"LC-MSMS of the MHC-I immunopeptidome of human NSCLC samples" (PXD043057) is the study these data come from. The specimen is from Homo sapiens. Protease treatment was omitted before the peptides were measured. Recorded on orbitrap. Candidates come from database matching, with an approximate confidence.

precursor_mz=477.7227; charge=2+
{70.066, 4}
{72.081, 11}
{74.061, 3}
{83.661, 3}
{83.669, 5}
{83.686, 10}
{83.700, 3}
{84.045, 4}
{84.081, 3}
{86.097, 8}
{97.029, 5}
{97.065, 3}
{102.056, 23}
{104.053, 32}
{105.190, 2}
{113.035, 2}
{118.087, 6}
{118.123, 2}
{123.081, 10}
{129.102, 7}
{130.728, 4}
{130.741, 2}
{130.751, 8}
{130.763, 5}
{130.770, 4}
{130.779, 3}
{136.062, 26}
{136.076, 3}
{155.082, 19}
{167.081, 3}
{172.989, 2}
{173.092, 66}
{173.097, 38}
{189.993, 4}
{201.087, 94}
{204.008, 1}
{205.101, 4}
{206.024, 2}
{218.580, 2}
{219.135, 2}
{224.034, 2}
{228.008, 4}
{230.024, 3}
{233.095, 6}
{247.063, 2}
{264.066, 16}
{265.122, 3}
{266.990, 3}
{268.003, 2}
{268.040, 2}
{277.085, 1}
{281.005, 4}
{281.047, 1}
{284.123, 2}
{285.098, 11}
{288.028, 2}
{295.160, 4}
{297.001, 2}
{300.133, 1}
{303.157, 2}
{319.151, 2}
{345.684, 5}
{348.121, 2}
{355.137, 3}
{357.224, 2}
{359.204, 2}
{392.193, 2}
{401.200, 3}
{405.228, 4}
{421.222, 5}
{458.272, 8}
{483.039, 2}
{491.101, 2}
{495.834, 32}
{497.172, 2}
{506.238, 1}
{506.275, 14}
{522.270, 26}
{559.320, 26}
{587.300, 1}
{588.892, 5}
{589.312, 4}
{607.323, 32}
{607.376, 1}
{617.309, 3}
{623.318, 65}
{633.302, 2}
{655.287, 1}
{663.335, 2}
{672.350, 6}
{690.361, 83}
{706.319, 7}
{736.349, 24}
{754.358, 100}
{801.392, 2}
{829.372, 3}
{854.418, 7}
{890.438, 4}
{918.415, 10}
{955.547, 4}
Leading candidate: AEM(ox)TTRMV
Probability correct: 98%
Close rivals: none in contention
Theoretical neutral mass: 953.4310 Da
Matched intensity: 51%
Cleavages seen: 6 of 7
Species: Homo sapiens
Measured neutral mass: 953.431 Da
Annotated peaks: immonium V = 72.081, immonium T = 74.061, immonium E-H2O = 84.045, immonium E = 102.056, immonium M = 104.053, y1 = 118.087, a2 = 173.092, b2 = 201.087, b3-CH4SO = 284.123, y5-H2O++ = 295.160, b3 = 348.121, internal-TTR = 359.204, y3 = 405.228, internal-M(ox)TTR = 506.238, y4 = 506.275, y5-H2O = 589.312, y5 = 607.323, y6-CH4SO = 690.361, b6 = 706.319, y6-H2O = 736.349, y6 = 754.358